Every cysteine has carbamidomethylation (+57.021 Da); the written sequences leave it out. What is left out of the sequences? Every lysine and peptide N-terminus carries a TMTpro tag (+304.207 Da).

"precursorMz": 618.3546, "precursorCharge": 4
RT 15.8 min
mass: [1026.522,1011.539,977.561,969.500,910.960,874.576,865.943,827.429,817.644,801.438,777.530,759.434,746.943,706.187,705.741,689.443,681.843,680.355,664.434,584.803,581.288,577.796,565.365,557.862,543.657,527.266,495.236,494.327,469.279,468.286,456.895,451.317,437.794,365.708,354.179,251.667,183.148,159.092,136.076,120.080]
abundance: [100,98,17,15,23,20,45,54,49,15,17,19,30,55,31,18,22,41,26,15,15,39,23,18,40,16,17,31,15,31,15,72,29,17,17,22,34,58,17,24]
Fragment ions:
ion	m/z
y1	451.317
y2	565.365
y3	664.434
y4	777.530
y5	874.576
y5^2	437.794
y6^2	494.327
b1	468.286
b3	680.355
b4	827.429
b6	969.500
b7	1026.522
imm. F	120.080
imm. Y	136.076
imm. W	159.092
Possible peptides:
#1 YPDFAAGWALSIPLVNK (confidence 99%)
Mass error: -1.0 ppm; Bonds covered: 11 of 16; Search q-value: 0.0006; Protein: Beta-1,3-glucosyltransferase (B3GLCT, Q6Y288); Location: 183-199; Organism: Homo sapiens

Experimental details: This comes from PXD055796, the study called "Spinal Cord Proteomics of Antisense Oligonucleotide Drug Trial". The specimen is from Homo sapiens. Digestion of the proteins employed trypsin. Fragment spectra were generated by HCD and measured on Orbitrap Astral.